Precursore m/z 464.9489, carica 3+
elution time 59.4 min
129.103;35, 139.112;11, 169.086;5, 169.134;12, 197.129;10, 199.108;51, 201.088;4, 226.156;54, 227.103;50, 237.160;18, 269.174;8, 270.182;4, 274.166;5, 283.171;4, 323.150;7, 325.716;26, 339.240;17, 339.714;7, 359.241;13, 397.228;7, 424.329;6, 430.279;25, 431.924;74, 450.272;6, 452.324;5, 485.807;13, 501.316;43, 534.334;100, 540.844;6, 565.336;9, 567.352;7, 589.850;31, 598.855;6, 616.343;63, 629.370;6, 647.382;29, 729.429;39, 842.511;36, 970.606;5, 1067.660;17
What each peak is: y3+ 359.241; y4+ 430.279; y5+ 501.316; y6+ 616.343; y7+ 729.429; y8+ 842.511; y9+ 970.606; y9++ 485.807; y10+ 1067.660; y10++ 534.334; y11++ 598.855; y12++ 647.382; y12+++ 431.924; b2+ 197.129; y11-H2O++ 589.850; b11-H2O++ 565.336; a2+ 169.134; internal-PE-CO 199.108; internal-PK 226.156; internal-PE 227.103; internal-PKI 339.240; internal-PKII 452.324; internal-PKIID 567.352
Peptide matches:
#1 VPEPKIIDAALRA 0.99
Modified residues: none
Elemental formula: C63H109N17O18
Intensity explained: 81%
Backbone bonds with an ion: 10 of 12
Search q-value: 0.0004
Organism: Mus musculus
Measured neutral mass: 1391.825 Da
Order not fixed by the main ion series: L11-A13

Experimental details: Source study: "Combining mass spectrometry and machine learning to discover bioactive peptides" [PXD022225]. The biological material was derived from Mus musculus. Recorded for this sample: material: brain; strain: C57BL/KS; genotype: Lepr db/+; health: lean control; time: age 15 weeks. Which protease was used? None; the peptides were measured undigested. Dissociation method: HCD.